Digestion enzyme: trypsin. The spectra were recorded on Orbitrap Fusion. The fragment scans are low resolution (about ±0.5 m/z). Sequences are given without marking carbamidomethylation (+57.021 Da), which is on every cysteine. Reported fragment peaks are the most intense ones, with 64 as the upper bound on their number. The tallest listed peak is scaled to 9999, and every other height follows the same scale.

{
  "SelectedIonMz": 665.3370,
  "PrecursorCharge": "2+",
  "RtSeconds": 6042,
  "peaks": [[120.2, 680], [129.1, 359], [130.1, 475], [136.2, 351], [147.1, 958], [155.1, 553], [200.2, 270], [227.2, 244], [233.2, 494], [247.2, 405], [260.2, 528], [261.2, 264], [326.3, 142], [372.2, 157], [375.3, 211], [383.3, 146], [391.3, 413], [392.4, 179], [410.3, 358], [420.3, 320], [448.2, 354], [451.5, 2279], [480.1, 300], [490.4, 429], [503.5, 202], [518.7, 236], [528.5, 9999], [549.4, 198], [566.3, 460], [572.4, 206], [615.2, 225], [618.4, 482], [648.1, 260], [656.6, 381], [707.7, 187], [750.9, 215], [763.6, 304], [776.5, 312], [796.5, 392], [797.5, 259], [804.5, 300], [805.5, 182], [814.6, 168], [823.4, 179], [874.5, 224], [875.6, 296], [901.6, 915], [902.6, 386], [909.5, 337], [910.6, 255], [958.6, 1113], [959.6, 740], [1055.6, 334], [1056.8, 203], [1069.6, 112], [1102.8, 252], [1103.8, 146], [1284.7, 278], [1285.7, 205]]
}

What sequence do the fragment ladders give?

For precursor m/z 665.3370 and charge 2+: neutral mass 1328.659 Da.

Beginning at water plus a proton (19.018), read the y ions from the C-terminus:
y1 147.1: +128.1 = K/Q
y2 260.2: +113.1 = L/I
y3 391.3: +131.1 = M
y4 490.4: +99.1 = V
y5 618.4: +128.0 = K/Q
y6 804.5: +186.1 = W
y7 901.6: +97.1 = P
y8 958.6: +57.0 = G
y9 1055.6: +97.0 = P
End of the y ladder to MH+: 274.1 = a gap (could be C(+57.02) + N, or H + H, in either order)

Combined: [gap 274.1]PGPW(K/Q)VML(K/Q). These steps give only the mass of each gap. Leu and Ile weigh the same, so both are written L.

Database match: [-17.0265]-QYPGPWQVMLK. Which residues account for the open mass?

274.1: [-17.0265]-QY, 274.095 by calculation
The peptide's calculated mass is 1328.659 Da.

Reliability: almost certain
Peak annotations: 528.5 -> y9++, 451.5 -> y7++, 958.6 -> y8, 147.1 -> y1, 901.6 -> y7, 959.6 -> y8 iso1, 260.2 -> y2, 618.4 -> y5, 130.1 -> y1-NH3, 490.4 -> y4, 391.3 -> y3, 247.2 -> a2, 902.6 -> y7 iso1, 656.6 -> prec-H2O++, 129.1 -> y1-H2O, 136.2 -> imm. Y, 1055.6 -> y9, 804.5 -> y6, 1056.8 -> y9 iso1, 805.5 -> y6 iso1, 823.4 -> b7-NH3, 372.2 -> b3